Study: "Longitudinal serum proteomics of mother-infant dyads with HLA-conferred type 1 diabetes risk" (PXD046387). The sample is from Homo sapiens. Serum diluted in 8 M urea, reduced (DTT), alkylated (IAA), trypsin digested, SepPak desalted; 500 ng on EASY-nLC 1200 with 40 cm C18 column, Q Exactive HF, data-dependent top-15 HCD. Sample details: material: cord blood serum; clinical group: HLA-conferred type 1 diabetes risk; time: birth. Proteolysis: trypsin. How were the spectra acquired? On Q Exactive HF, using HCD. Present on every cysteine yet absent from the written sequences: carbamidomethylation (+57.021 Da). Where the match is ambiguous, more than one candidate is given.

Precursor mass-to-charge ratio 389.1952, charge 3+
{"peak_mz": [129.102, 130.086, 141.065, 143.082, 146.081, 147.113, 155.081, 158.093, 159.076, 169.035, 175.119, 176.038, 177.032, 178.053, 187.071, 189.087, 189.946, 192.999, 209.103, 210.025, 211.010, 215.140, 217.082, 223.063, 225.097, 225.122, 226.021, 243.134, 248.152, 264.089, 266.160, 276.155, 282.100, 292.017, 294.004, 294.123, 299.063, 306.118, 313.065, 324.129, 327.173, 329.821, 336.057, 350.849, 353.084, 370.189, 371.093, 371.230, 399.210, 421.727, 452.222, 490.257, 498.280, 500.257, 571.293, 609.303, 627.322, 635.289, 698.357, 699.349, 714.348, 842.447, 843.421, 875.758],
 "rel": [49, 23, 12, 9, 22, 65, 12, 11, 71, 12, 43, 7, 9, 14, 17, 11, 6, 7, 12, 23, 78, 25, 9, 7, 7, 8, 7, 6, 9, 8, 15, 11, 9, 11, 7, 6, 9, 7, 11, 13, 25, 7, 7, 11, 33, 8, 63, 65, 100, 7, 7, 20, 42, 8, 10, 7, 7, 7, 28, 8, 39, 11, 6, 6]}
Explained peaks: 175.119 y1 +R | 399.210 y3 +AH[Oxidation] | 498.280 y4 +V | 627.322 y5 +E | 714.348 y6 +S | 842.447 y7 +K | 421.727 y7(2+) | 490.257 y8(2+) +H | 327.173 y8(3+) | 187.071 b2 +DA | 324.129 b3 +H | 452.222 b4 +K | 158.093 y1-17 | 306.118 b3-18 | 159.076 a2
Call: DAHKSEVAH[Oxidation]R
Posterior probability: 0.75